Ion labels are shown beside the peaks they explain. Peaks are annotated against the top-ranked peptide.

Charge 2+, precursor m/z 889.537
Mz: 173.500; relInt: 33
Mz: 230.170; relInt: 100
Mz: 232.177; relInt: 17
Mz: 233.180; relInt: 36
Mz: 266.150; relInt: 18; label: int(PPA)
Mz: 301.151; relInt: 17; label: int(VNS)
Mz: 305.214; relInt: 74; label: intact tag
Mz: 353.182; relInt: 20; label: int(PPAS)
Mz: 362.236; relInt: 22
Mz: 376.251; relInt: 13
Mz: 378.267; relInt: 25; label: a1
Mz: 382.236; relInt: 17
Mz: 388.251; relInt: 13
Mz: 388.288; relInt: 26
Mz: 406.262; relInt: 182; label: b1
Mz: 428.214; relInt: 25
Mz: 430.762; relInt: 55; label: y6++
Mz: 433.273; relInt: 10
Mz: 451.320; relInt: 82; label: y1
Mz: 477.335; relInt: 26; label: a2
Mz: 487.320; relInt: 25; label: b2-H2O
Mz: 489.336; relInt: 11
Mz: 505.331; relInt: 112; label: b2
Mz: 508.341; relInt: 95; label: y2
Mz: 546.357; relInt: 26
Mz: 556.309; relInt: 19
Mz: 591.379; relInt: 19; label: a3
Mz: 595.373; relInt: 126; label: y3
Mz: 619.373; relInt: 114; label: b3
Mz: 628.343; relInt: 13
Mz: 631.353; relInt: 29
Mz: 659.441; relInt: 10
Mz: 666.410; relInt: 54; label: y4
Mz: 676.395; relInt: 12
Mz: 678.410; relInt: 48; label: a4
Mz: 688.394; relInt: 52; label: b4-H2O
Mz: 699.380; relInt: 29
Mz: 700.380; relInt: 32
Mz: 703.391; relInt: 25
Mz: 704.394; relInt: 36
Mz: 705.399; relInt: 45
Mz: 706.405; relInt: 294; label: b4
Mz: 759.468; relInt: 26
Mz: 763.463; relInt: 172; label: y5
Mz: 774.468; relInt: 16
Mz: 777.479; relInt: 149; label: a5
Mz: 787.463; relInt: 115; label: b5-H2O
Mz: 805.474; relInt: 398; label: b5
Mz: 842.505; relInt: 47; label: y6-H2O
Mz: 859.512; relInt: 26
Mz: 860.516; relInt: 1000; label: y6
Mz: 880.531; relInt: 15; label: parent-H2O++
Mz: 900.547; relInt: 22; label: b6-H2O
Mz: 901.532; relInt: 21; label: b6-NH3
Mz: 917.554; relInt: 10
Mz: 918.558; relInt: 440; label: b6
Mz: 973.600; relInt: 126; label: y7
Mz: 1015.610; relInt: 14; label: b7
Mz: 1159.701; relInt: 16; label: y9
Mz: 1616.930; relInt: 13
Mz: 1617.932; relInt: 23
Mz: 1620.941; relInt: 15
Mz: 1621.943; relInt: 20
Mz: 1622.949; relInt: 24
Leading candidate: [TMTpro]-TVNSVLPPASGK[TMTpro] (secure)
Intensity explained: 84%
Cleavages seen: 11 of 11
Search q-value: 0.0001
Observed mass: 1777.059 Da

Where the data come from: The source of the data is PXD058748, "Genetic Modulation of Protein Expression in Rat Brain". The biological material was derived from Rattus norvegicus. Proteins were proteolysed with trypsin. Precursors were fragmented using HCD; instrument: Orbitrap Fusion.